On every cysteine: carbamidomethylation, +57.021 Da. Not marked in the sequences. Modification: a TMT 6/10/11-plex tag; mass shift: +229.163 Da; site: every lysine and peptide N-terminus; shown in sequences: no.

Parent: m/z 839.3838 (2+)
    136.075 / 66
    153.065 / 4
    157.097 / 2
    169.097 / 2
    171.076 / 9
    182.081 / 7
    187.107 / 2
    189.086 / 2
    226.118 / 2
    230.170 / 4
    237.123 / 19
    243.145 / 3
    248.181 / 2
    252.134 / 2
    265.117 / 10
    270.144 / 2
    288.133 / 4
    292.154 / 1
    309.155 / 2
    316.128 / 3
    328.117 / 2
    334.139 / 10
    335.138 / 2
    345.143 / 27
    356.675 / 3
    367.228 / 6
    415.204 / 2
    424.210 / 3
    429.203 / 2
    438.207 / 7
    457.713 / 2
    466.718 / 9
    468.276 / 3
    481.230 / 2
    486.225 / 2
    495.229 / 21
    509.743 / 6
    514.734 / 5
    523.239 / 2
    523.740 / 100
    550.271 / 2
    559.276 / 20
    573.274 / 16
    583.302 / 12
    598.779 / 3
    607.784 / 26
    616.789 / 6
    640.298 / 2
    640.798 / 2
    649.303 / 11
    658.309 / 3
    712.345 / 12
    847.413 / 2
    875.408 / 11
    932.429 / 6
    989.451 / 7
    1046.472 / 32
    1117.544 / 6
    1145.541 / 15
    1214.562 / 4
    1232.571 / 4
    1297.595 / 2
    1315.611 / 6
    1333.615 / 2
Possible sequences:
1. HTDEYGGGVSTYY (99%)
Modified residues: only the fixed ones
Calculated monoisotopic mass: 1676.7521 Da
Precursor mass error: +0.6 ppm
Intensity explained: 82%
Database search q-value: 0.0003
From protein: Adenylyl-sulfate reductase subunit alpha (DQK91_00230, A0A6P1ZPA3)
Location: 547-559
Protein's organism: Oceanidesulfovibrio marinus
Neutral mass: 1676.753 Da
Stretches of unproven order: none
Identified fragments:
    136.075 / 66 Imm-Y
    153.065 / 4 unknown
    157.097 / 2 int(GV)
    169.097 / 2 int(VS-H2O)
    171.076 / 9 int(ST-H2O)
    182.081 / 7 y1
    187.107 / 2 int(VS)
    189.086 / 2 int(ST)
    226.118 / 2 unknown
    230.170 / 4 cleaved tag
    237.123 / 19 int(TY-CO)
    243.145 / 3 unknown
    248.181 / 2 unknown
    252.134 / 2 unknown
    265.117 / 10 int(TY)
    270.144 / 2 unknown
    288.133 / 4 unknown
    292.154 / 1 unknown
    309.155 / 2 unknown
    316.128 / 3 unknown
    328.117 / 2 unknown
    334.139 / 10 unknown
    335.138 / 2 unknown
    345.143 / 27 y2
    356.675 / 3 unknown
    367.228 / 6 b1
    415.204 / 2 unknown
    424.210 / 3 unknown
    429.203 / 2 unknown
    438.207 / 7 unknown
    457.713 / 2 b6-H2O 2+
    466.718 / 9 b6 2+
    468.276 / 3 b2
    481.230 / 2 unknown
    486.225 / 2 b7-H2O 2+
    495.229 / 21 b7 2+
    509.743 / 6 unknown
    514.734 / 5 b8-H2O 2+
    523.239 / 2 unknown
    523.740 / 100 b8 2+
    550.271 / 2 unknown
    559.276 / 20 unknown
    573.274 / 16 b9 2+
    583.302 / 12 b3
    598.779 / 3 unknown
    607.784 / 26 b10-H2O 2+
    616.789 / 6 b10 2+
    640.298 / 2 unknown
    640.798 / 2 unknown
    649.303 / 11 unknown
    658.309 / 3 b11-H2O 2+
    712.345 / 12 b4
    847.413 / 2 a5
    875.408 / 11 b5
    932.429 / 6 b6
    989.451 / 7 b7
    1046.472 / 32 b8
    1117.544 / 6 a9
    1145.541 / 15 b9
    1214.562 / 4 b10-H2O
    1232.571 / 4 b10
    1297.595 / 2 unknown
    1315.611 / 6 b11-H2O
    1333.615 / 2 b11

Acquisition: The sample was sourced from Oceanidesulfovibrio marinus. Enzyme: trypsin. Recorded with HCD fragmentation (instrument: Q Exactive Plus).